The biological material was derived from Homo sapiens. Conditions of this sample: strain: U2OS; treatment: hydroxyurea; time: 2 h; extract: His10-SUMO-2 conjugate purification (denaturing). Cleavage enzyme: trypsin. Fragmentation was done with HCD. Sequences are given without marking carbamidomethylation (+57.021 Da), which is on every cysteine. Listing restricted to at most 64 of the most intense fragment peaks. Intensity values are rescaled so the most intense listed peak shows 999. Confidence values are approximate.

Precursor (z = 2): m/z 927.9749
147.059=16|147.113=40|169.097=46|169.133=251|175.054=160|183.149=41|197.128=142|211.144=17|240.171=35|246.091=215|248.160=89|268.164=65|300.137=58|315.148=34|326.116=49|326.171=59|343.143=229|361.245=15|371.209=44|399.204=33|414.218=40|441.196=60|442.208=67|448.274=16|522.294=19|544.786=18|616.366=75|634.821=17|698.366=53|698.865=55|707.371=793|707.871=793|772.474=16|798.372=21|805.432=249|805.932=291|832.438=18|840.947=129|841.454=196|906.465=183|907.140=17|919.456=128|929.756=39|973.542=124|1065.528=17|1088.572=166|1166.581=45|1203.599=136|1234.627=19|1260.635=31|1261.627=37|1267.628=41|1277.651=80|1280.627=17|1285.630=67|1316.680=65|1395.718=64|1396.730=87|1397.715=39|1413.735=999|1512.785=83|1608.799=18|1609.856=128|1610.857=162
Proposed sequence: (+43.01)-MAPVPLDDSNRPASLTK [very strong]
Modified residues: carbamylation on the N-terminus
Formula: C78H131N23O27S
Error: +2.5 ppm
Share of listed intensity explained: 87%
Backbone bonds with an ion: 14 of 16
From protein: Bcl-2-associated transcription factor 1 (BCLAF1, Q9NYF8)
Protein positions: 551-567
Neutral mass: 1853.935 Da
Assignments: 147.11 [y1+]; 248.16 [y2+]; 361.25 [y3+]; 448.27 [y4+]; 616.37 [y6+]; 772.47 [y7+]; 973.54 [y9+]; 1088.57 [y10+]; 544.79 [y10++]; 1203.60 [y11+]; 1316.68 [y12+]; 1413.74 [y13+]; 707.37 [y13++]; 1609.86 [y15+]; 805.43 [y15++]; 840.95 [y16++]; 175.05 [b1+]; 246.09 [b2+]; 343.14 [b3+]; 442.21 [b4+]; 1395.72 [y13-H2O+]; 698.37 [y13-H2O++]; 832.44 [y16-NH3++]; 147.06 [a1+]; 315.15 [a3+]; 414.22 [a4+]; 919.46 [prec-NH3++]; 169.10 [int. AP]; 169.13 [int. PV-CO]; 183.15 [int. PL-CO]; 197.13 [int. PV]; 211.14 [int. PL]; 268.16 [int. APV]; 326.17 [int. PLD]; 441.20 [int. PLDD]; 522.29 [int. PVPLD]; 698.87 [y13-H2O++ M+1]; 707.87 [y13++ M+1]; 805.93 [y15++ M+1]; 841.45 [y16++ M+1]; 1396.73 [y13-H2O+ M+1]; 1610.86 [y15+ M+1]